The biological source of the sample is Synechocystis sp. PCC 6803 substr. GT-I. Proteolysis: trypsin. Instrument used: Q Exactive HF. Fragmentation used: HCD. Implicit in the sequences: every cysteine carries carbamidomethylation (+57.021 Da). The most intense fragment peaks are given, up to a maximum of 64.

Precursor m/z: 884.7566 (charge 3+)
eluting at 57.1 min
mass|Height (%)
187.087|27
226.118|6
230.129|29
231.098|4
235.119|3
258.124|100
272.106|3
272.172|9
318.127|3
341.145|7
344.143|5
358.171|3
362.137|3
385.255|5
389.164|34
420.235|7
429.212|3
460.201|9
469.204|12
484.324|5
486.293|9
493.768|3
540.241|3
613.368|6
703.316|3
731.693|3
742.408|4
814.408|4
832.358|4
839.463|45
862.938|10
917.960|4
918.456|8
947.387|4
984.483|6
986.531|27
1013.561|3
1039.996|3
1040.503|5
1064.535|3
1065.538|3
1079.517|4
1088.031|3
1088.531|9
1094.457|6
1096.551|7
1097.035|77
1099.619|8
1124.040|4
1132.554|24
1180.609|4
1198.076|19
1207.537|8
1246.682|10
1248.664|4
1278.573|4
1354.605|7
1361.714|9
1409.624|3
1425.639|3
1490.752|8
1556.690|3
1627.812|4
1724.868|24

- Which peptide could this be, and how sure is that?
  AWMAPQDQPHEN(deam)FIFPEEVLPR
ID confidence: 0.99

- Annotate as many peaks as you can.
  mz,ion
226.118,internal-PQ
230.129,a2
235.119,internal-PH
258.124,b2
272.172,y2
318.127,internal-WM
341.145,internal-PQD
385.255,y3
389.164,b3
420.235,y7++
460.201,b4
469.204,internal-PQDQ
484.324,y4
493.768,y8++
613.368,y5
703.316,internal-PQDQPH
742.408,y6
814.408,y13++
839.463,y7
862.938,y14++
917.960,y15-H2O++
918.456,y15-NH3++
984.483,y16++
986.531,y8
1039.996,y17-NH3++
1040.503,y17-NH3++ isotope
1088.031,y18-H2O++
1088.531,y18-NH3++
1097.035,y18++
1099.619,y9
1124.040,y19-NH3++
1132.554,y19++
1198.076,y20++
1246.682,y10
1361.714,y11
1490.752,y12
1627.812,y13
1724.868,y14

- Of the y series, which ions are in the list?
  y2, y3, y4, y5, y6, y7, y8, y9, y10, y11, y12, y13, y14, y16, y18, y19 and y20.

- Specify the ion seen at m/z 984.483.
  m/z 984.483 is identified as y16++, representing the last 16 residues (DQPHENFIFPEEVLPR), charge 2+.

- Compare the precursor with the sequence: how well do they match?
  The mass error is 0.0 ppm, as the calculated m/z is 884.7566.

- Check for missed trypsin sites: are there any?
  It has none.